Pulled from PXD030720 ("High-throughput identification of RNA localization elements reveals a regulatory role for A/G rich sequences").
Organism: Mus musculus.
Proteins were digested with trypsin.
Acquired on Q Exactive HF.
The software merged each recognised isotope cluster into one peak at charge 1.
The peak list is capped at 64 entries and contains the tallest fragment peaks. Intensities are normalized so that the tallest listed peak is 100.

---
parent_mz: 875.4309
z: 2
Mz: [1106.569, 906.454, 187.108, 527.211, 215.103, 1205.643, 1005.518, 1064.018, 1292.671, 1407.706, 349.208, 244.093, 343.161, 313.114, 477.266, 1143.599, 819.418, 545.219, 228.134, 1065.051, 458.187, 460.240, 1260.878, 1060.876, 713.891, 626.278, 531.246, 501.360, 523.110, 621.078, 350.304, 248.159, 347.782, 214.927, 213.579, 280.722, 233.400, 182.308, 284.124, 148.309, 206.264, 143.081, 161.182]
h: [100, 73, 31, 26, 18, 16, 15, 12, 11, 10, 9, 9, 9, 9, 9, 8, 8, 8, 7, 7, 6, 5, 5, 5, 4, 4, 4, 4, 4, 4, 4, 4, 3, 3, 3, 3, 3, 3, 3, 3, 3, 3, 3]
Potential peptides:
1. DVQDSVTVSNEVQTTK (99%)
Theoretical neutral mass: 1748.8428 Da
Precursor error: +2.5 ppm
Explained intensity: 79%
Measured neutral mass: 1748.847 Da
Residues whose order the peaks leave open: D1-V2, N10-V12, T15-K16
Annotated peaks: 248.159: y2 | 349.208: y3 | 477.266: y4 | 819.418: y7 | 906.454: y8 | 1005.518: y9 | 1106.569: y10 | 1205.643: y11 | 1292.671: y12 | 1407.706: y13 | 215.103: b2 | 343.161: b3 | 458.187: b4 | 545.219: b5 | 460.240: y4-NH3 | 527.211: b5-H2O | 626.278: b6-H2O | 187.108: a2 | 228.134: int(VQ) | 244.093: int(QD)